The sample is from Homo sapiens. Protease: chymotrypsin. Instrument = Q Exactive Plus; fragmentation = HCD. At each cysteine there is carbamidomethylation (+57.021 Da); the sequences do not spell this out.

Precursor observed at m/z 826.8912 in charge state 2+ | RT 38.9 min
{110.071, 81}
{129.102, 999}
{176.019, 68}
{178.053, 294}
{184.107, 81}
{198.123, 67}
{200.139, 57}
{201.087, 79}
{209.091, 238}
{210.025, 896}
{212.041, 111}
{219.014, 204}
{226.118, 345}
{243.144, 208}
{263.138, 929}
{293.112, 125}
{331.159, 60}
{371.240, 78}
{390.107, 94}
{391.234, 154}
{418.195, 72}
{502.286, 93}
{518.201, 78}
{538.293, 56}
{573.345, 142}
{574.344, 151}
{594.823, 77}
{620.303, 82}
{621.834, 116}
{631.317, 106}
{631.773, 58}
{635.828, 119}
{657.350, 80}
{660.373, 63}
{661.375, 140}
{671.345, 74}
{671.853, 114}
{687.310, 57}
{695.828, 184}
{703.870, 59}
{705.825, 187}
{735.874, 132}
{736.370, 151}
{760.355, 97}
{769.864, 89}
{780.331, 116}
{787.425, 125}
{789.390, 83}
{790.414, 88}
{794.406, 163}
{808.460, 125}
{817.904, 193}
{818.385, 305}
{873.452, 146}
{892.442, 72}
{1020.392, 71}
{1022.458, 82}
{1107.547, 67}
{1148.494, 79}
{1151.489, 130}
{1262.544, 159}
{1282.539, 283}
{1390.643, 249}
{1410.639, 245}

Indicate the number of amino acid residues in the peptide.
Residue count: 14.

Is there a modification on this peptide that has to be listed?
None to report.

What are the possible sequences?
{"NKKMEEICGGDKPF": "99%"}

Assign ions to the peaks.
- b2-NH3, 226.12
- b2, 243.14
- y2, 263.14
- b3, 371.24
- int CGGD, 390.11
- y3, 391.23
- b4, 502.29
- y6, 620.30
- b5, 631.32
- b11++, 631.77
- b12-NH3++, 687.31
- b12++, 695.83
- y12++, 705.83
- b6, 760.36
- y13++, 769.86
- y7, 780.33
- precursor-NH3++, 818.39
- b7, 873.45
- y9, 1022.46
- y10, 1151.49
- b11, 1262.54
- y11, 1282.54
- b12, 1390.64
- y12, 1410.64

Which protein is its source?
Atlastin-1 (ATL1, Q8WXF7), residues 368 to 381.

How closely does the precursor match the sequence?
Calculation gives m/z 826.8922, hence an error of -1.2 ppm.

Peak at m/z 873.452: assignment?
At m/z 873.452: b7, corresponding to the first 7 residues (NKKMEEI), charge 1+.

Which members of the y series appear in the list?
y2, y3, y6, y7, y9, y10, y11, y12 and y13.